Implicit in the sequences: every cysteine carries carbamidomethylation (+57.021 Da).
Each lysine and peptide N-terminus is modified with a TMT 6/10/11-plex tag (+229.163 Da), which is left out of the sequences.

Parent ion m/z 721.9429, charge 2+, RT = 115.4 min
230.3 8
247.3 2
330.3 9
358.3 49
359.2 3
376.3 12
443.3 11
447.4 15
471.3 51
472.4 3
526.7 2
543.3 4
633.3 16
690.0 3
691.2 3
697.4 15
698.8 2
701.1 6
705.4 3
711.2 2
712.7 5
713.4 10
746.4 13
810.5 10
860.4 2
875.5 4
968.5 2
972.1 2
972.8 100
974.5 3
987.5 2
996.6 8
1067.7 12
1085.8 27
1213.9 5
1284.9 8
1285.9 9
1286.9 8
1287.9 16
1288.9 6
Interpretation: QLPELWAK (very strong)
Mods: only the fixed ones
Elemental formula: C63[13C]8H113N13[15N]2O16
Theoretical neutral mass: 1441.8699 Da
Explained intensity: 76%
Bond coverage: 7 of 7
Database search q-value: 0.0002
Species: Paratrimastix pyriformis
Residues the ladder does not order: none
Fragment annotation:
230.3 8 ?
247.3 2 ?
330.3 9 a1
358.3 49 b1
359.2 3 ?
376.3 12 y1
443.3 11 a2
447.4 15 y2
471.3 51 b2
472.4 3 b2 iso1
526.7 2 ?
543.3 4 y7²⁺
633.3 16 y3
690.0 3 ?
691.2 3 ?
697.4 15 b4
698.8 2 ?
701.1 6 ?
705.4 3 ?
711.2 2 ?
712.7 5 ?
713.4 10 ?
746.4 13 y4
810.5 10 b5
860.4 2 ?
875.5 4 y5
968.5 2 ?
972.1 2 ?
972.8 100 y6
974.5 3 ?
987.5 2 ?
996.6 8 b6
1067.7 12 b7 or y7-H2O
1085.8 27 y7
1213.9 5 ?
1284.9 8 ?
1285.9 9 ?
1286.9 8 ?
1287.9 16 ?
1288.9 6 ?

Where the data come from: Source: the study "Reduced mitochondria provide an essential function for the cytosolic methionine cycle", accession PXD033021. Sample from Paratrimastix pyriformis. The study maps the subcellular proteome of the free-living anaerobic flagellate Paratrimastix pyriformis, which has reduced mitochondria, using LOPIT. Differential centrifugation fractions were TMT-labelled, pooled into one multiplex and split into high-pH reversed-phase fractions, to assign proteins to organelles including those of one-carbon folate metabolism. Sample conditions: material: cells; tmt channels: differential centrifugation subcellular fractions (LOPIT). Cleavage enzyme: trypsin. Fragmentation: CID; instrument: Orbitrap Fusion. Expect fragment mass errors of up to 0.5 m/z.